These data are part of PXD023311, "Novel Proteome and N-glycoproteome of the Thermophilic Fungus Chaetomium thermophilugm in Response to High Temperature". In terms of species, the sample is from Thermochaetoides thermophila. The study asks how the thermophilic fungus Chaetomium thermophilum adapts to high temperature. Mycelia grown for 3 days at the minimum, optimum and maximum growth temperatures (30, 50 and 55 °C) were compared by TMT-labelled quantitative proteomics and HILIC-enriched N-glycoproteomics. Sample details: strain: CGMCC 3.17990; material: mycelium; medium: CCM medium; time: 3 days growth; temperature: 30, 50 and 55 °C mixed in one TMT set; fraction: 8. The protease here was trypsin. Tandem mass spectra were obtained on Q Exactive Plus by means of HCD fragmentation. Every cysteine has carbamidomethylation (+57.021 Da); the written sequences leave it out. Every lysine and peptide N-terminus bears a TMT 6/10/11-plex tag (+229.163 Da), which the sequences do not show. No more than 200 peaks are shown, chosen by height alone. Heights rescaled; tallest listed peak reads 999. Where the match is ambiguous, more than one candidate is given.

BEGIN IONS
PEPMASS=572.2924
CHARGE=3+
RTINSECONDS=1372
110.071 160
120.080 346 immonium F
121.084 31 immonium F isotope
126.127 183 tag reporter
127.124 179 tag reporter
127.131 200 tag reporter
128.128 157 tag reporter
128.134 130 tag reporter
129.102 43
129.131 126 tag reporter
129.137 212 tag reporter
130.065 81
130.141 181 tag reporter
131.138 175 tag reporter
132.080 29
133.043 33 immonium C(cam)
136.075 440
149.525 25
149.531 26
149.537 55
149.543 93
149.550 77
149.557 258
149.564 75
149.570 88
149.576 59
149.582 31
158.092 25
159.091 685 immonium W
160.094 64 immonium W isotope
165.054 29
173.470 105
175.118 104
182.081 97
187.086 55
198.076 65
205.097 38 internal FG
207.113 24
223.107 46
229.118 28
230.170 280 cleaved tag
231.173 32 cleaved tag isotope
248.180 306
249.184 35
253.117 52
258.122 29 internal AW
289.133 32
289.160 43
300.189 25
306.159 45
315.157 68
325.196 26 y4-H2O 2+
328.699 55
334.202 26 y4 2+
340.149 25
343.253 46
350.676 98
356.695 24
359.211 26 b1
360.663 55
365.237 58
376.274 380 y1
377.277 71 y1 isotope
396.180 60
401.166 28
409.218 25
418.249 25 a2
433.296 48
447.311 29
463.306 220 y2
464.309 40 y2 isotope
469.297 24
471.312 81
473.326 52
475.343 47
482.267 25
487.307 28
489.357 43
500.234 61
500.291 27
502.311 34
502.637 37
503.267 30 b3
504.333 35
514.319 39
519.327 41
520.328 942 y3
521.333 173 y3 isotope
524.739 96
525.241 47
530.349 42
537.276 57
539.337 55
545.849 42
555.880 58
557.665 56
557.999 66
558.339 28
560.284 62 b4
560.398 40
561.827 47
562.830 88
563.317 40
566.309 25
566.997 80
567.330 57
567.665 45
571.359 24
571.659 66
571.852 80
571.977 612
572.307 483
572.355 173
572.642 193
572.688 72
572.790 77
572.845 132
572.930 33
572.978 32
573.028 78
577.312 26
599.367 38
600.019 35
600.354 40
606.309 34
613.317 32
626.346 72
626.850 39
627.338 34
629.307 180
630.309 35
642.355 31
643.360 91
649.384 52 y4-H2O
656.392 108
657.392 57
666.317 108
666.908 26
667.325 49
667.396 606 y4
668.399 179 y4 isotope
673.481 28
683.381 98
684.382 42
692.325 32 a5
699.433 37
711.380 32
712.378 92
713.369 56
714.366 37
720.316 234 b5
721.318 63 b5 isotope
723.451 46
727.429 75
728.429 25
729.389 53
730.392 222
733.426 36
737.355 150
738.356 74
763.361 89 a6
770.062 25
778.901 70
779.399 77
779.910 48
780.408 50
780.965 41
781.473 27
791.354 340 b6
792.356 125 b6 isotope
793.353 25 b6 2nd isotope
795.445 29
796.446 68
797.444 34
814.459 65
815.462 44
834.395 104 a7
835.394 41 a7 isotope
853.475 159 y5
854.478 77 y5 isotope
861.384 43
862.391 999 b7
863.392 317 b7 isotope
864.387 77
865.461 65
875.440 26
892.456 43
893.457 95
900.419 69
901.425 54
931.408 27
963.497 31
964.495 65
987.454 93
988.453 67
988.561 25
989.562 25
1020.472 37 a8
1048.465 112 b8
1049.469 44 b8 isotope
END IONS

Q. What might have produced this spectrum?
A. ESGGCAAWFGSK
Confidence: secure, 99%
Other possibilities: none close

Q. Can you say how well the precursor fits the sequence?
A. Referenced to the computed m/z of 572.2923, the error is +0.2 ppm.

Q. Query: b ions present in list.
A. b1, b3, b4, b5, b6, b7 and b8.